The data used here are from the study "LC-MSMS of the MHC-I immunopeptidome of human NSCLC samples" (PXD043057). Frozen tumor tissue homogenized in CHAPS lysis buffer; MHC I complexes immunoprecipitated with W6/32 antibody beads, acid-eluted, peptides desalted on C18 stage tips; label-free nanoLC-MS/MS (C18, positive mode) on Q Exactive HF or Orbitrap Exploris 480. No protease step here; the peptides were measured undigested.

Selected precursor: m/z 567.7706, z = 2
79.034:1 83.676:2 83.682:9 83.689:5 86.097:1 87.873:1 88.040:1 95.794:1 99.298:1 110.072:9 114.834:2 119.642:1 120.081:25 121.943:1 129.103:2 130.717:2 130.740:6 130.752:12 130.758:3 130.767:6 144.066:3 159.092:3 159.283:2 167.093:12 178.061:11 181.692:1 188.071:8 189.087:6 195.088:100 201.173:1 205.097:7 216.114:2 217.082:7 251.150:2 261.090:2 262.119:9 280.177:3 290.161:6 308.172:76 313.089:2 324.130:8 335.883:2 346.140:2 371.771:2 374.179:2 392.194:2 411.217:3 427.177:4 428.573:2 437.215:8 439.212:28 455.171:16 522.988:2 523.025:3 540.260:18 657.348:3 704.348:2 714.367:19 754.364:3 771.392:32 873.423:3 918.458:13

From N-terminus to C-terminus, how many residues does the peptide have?
10 amino acid residues.

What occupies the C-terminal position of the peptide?
Tryptophan, i.e. W.

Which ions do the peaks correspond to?
- y1 +W, 205.097
- y2 +G, 262.119
- y6, 714.367
- y7 +G, 771.392
- y8 +F, 918.458
- b2 +DT, 217.082
- b8, 873.423
- b8^2+, 437.215
- y7-NH3, 754.364
- b3-H2O, 346.140
- a1, 88.040
- a2, 189.087
- imm F, 120.081
- imm W, 159.092

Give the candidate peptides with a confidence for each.
DTFGPRAQGW - 0.99